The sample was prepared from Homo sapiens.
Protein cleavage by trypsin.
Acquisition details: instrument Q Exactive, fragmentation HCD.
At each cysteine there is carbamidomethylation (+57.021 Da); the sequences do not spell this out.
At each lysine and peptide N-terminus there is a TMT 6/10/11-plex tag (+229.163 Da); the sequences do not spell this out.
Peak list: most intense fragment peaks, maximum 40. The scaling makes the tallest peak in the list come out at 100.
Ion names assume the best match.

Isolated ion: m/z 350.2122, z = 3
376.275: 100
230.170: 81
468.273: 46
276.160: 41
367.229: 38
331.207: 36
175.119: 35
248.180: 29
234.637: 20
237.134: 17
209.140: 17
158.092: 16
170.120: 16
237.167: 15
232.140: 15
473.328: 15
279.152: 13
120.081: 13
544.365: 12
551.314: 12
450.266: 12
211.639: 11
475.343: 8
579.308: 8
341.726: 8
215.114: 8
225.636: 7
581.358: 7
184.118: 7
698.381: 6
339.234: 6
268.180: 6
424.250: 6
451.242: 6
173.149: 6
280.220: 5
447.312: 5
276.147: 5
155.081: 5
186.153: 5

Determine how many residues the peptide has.
It contains 7 residues.

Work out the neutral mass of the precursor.
1047.615 Da, which is the difference m/z − 1.00728 multiplied by 3.

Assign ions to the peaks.
175.119 y_1 +R, 232.140 y_2 +G, 331.207 y_3 +V, 367.229 b_1 +H, 184.118 b_1++, 468.273 b_2 +T, 234.637 b_2++, 581.358 b_3 +L, 158.092 y_1-NH3, 215.114 y_2-NH3, 451.242 y_4-NH3, 450.266 b_2-H2O, 225.636 b_2-H2O++, 339.234 a_1, 230.170 cleaved tag

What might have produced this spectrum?
HTLHVGR
Conf.: 99%

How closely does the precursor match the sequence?
Calculated m/z 350.2120 implies an error of +0.7 ppm.

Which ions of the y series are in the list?
y1, y2 and y3.